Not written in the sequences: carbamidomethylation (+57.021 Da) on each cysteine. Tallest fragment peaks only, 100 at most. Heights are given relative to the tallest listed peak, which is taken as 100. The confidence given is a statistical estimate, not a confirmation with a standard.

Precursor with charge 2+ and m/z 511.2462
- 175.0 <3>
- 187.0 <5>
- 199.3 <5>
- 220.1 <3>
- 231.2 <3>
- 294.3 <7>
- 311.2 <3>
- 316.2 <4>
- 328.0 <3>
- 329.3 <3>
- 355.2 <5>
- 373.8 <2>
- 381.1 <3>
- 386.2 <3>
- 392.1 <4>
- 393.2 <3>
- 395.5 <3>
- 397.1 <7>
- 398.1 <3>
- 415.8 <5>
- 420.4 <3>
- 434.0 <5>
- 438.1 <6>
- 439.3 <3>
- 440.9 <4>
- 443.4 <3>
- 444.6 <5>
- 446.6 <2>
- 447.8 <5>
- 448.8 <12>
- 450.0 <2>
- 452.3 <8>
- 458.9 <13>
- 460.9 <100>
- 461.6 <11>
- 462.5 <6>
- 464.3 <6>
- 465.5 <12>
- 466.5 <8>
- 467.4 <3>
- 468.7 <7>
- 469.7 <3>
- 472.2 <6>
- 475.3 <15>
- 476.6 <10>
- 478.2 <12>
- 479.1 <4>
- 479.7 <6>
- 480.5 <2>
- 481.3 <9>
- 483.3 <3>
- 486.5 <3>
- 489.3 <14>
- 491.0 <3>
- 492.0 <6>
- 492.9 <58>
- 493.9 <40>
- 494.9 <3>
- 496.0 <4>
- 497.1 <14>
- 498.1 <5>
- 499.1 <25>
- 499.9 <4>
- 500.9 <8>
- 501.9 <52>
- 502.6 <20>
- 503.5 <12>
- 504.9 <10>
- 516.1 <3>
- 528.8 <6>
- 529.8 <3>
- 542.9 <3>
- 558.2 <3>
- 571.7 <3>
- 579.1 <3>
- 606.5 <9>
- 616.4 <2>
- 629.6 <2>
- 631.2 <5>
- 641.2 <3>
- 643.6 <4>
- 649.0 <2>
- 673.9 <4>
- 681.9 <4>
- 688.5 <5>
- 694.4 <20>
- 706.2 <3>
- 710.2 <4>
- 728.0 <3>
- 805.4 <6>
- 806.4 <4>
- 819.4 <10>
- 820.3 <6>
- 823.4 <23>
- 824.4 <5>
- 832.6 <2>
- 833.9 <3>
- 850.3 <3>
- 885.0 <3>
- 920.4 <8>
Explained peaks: 460.9 y8++; 501.9 prec-H2O++; 823.4 y7+; 694.4 y6+; 920.4 y8+; 294.3 y2+; 805.4 y7-H2O+; 464.3 y4+; 824.4 y7+ isotope; 558.2 b5+
Match: TPEDDAVFK
Match confidence: secure
Modified residues: none
Formula: C45H68N10O17
Monoisotopic mass: 1020.4764 Da
Share of listed intensity explained: 28%
Bond coverage: 5 of 8
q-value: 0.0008
Observed mass: 1020.478 Da
Order not shown by the fragments: A6-V7, F8-K9

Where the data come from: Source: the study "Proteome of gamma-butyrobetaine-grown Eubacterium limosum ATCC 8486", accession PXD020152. The sample derives from Eubacterium limosum. Sample conditions: strain: ATCC 8486; genome: CP019962.1; material: cells; treatment: gamma-butyrobetaine as growth substrate; dose: 50 mM; medium: defined anaerobic low salt medium. Proteins were cut into peptides with trypsin. Acquired on Orbitrap Fusion. Fragment masses are of low resolution, good to about 0.5 m/z.